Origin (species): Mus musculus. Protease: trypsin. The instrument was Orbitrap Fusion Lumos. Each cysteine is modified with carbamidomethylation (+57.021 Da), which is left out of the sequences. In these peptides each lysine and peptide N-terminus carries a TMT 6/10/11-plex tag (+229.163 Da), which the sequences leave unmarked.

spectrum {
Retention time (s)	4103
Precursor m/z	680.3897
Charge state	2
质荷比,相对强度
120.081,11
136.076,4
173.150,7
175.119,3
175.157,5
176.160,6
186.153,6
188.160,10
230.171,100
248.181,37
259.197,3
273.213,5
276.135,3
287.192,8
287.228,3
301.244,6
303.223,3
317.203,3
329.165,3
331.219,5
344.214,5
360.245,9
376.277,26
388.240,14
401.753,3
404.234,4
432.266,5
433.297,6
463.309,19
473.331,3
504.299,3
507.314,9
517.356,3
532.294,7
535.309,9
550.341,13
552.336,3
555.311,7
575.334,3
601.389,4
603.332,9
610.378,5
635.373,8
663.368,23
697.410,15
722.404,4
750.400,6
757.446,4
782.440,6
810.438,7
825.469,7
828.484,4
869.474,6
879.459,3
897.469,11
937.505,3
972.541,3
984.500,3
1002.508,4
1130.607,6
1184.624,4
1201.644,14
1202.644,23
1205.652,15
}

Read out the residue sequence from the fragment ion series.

Precursor (2+) at m/z 680.3897: neutral mass 1358.765 Da.

We read the y series from the C-terminus, starting from water plus a proton (19.018):
y1 376.277: +357.259 = K(+229.16)
y2 463.309: +87.032 = S
y3 550.341: +87.032 = S
y4 697.410: +147.069 = F
y5 825.469: +128.059 = Q
y6 972.541: +147.072 = F
Final y -> MH+: 387.23 = tentatively A + S, or G + T, after taking off the terminal +229.16, order unknown

The b ions, taken from the N-terminus, build up from a proton (1.007):
b1 287.192: +286.185 = G with the terminal +229.16
b2 388.240: +101.048 = T
b3 535.309: +147.069 = F
b4 663.368: +128.059 = Q
b5 810.438: +147.070 = F
b6 897.469: +87.031 = S
b7 984.500: +87.031 = S
Delta (MH+ - H2O - last b): 357.26 = K(+229.16)

Matched peptide: GTFQFSSK. Calculated mass: 1358.760 Da.

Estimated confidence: 0.99
Fragment annotation:
m/z 120.081: Imm-F
m/z 230.171: tag ion
m/z 259.197: a1
m/z 287.192: b1
m/z 360.245: a2
m/z 376.277: y1
m/z 388.240: b2
m/z 404.234: y5-H2O++
m/z 463.309: y2
m/z 507.314: a3
m/z 535.309: b3
m/z 550.341: y3
m/z 635.373: a4
m/z 663.368: b4
m/z 697.410: y4
m/z 782.440: a5
m/z 810.438: b5
m/z 825.469: y5
m/z 869.474: a6
m/z 879.459: b6-H2O
m/z 897.469: b6
m/z 972.541: y6
m/z 984.500: b7